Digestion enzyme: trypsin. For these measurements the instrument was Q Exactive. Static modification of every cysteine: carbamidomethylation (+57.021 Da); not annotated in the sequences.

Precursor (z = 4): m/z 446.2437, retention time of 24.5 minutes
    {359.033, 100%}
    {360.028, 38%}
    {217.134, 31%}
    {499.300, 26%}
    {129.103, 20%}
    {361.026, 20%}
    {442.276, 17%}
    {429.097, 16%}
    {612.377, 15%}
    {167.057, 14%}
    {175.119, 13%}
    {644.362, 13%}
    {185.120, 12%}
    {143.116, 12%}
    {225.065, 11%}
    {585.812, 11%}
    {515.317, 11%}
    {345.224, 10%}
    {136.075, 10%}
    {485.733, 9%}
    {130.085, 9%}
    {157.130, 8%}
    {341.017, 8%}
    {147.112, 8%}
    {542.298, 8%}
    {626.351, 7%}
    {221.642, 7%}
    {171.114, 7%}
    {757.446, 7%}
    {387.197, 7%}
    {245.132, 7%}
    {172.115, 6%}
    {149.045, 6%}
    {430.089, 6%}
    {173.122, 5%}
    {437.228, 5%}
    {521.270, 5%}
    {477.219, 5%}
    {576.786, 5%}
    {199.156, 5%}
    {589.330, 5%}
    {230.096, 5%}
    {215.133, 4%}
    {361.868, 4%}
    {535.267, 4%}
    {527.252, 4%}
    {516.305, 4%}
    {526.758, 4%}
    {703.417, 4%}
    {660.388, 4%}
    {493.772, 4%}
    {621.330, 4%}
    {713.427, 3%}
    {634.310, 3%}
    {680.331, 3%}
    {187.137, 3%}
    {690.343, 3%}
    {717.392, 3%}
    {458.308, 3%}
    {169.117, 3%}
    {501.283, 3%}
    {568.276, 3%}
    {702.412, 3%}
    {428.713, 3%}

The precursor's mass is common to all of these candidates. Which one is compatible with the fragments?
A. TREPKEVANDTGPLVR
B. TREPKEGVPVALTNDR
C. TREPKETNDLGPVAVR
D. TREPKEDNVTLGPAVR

TREPKEDNVTLGPAVR (D). Matches (b and y ions) = 3 for A, 3 for B, 4 for C and 12 for D.

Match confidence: firm, 99%
Annotated peaks: 175.12 y_1, 221.64 y_4++, 345.22 y_3, 387.20 b_3, 428.71 b_7++, 442.28 y_4, 477.22 b_8-NH3++, 485.73 b_8++, 499.30 y_5, 526.76 b_9-NH3++, 535.27 b_9++, 576.79 b_10-H2O++, 585.81 y_11++, 612.38 y_6, 713.43 y_7